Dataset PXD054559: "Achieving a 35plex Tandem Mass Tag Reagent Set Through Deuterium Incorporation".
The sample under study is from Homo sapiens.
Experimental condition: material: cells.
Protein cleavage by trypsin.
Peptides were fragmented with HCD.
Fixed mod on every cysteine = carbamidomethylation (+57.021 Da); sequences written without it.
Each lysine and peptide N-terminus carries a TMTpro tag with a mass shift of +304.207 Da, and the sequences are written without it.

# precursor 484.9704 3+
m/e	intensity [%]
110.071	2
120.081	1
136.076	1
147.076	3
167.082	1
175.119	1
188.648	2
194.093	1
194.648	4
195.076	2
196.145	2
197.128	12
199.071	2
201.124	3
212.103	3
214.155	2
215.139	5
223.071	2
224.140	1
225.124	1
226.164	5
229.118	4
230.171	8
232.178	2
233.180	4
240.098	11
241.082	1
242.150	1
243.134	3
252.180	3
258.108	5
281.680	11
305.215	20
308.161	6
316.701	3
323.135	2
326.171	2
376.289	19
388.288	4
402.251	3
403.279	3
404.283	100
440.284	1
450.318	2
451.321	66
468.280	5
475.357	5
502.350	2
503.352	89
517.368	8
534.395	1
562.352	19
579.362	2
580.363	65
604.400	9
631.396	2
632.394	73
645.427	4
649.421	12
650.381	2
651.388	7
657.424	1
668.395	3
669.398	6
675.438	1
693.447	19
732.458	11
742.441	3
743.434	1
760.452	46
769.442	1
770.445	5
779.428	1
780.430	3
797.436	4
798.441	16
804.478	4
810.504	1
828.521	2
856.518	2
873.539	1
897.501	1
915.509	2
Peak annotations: 451.321 y1; 226.164 y1^2; 580.363 y2; 693.447 y3; 404.283 b1; 503.352 b2; 632.394 b3; 760.452 b4; 873.539 b5; 562.352 y2-H2O; 281.680 y2-H2O^2; 675.438 y3-H2O; 804.478 y4-NH3; 402.251 y4-H2O^2; 742.441 b4-H2O; 856.518 b5-NH3; 376.289 a1; 475.357 a2; 604.400 a3; 732.458 a4; 201.124 internal VE-CO; 214.155 internal QL-CO; 215.139 internal LE-CO; 225.124 internal LE-H2O; 229.118 internal VE; 240.098 internal EQ-H2O; 242.150 internal QL; 243.134 internal LE; 258.108 internal EQ; 305.215 intact tag
What it could be:
1. VVEQLEK, 98%
PTMs: only the fixed ones; Elemental formula: C53[13C]14H115N11[15N]4O19; Calculated monoisotopic mass: 1451.8845 Da; Mass error: +3.4 ppm; Organism: Homo sapiens; Precursor neutral mass: 1451.889 Da